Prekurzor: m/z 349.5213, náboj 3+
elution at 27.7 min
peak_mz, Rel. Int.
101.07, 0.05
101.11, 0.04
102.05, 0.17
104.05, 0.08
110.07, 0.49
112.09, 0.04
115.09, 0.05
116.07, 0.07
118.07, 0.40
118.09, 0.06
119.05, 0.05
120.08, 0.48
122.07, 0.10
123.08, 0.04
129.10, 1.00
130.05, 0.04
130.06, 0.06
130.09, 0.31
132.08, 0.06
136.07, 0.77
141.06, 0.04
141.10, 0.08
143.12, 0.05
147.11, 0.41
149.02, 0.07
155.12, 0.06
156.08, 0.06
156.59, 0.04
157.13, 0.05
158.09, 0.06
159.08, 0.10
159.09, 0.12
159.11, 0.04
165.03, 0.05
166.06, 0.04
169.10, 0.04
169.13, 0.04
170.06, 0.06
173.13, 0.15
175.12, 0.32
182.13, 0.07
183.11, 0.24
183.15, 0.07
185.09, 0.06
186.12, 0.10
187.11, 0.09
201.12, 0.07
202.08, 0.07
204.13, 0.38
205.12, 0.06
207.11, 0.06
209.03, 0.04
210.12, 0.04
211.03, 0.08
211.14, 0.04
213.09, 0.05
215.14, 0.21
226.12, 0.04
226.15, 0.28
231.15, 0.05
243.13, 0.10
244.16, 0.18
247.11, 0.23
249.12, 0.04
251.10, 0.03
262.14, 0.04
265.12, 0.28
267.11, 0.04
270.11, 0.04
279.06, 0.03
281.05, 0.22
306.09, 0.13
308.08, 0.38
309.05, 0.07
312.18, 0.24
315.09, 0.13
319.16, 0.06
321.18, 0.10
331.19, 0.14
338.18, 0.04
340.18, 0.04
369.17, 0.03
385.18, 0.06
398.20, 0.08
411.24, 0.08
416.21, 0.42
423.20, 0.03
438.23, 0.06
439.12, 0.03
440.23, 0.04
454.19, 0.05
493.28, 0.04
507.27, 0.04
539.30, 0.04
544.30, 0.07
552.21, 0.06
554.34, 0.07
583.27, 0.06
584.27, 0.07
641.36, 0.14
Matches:
#1 IEYPKPDGK	99%
PTMs: none | Formula: C48H75N11O15 | Calculated monoisotopic mass: 1045.5444 Da | Precursor mass error: -2.2 ppm | Cleavages seen: 7 of 8 | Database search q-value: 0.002
Identified fragments: imm(K) (101.11), imm(E) (102.05), y1-H2O+ (129.10), y1-NH3+ (130.09), imm(Y) (136.07), y1+ (147.11), y2-H2O+ (186.12), y2-NH3+ (187.11), y2+ (204.13), a2+ (215.14), b2+ (243.13), internal-PDG (270.11), y6-H2O++ (312.18), y3+ (319.16), y6++ (321.18), y4-H2O+ (398.20), y4+ (416.21), internal-PKPD (438.23), y5+ (544.30), y6+ (641.36)

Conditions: The digest was prepared with trypsin. Measured on Q Exactive (HCD).